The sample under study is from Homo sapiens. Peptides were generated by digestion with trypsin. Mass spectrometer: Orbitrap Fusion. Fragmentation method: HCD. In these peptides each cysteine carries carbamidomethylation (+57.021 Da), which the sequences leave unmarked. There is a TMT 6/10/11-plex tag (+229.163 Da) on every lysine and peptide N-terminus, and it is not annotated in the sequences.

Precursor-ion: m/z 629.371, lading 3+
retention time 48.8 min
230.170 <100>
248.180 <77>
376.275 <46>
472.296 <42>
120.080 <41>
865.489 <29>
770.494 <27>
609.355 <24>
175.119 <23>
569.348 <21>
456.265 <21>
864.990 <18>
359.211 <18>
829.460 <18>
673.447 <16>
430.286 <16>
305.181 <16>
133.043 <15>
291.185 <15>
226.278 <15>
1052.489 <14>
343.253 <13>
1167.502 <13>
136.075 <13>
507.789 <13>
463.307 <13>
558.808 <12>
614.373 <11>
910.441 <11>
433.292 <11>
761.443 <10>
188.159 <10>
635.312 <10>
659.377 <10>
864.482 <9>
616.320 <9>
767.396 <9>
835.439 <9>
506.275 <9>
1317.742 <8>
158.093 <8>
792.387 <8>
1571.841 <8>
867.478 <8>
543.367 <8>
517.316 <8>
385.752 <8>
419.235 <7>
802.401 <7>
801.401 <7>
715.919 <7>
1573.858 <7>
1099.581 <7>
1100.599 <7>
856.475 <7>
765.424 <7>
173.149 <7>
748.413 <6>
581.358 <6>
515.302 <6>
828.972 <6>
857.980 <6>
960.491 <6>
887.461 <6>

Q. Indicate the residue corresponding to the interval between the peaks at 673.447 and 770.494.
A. gap=97.047; residue=proline (P); residue mass=97.053

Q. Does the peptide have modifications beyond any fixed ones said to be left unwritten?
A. No, there is none to report.

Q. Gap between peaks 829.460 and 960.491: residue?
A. The match is methionine (M): gap 131.031, residue mass 131.040.

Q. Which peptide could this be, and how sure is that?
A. PELPYMRPPLSK [high, 99%]

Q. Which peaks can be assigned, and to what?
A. 376.275 is y_1, 463.307 is y_2, 673.447 is y_4, 770.494 is y_5, 385.752 is y_5++, 1317.742 is y_9, 659.377 is y_9++, 715.919 is y_10++, 456.265 is b_2, 569.348 is b_3, 829.460 is b_5, 960.491 is b_6, 558.808 is b_7++, 1099.581 is b_7-NH3, 136.075 is imm Y, 230.170 is tag ion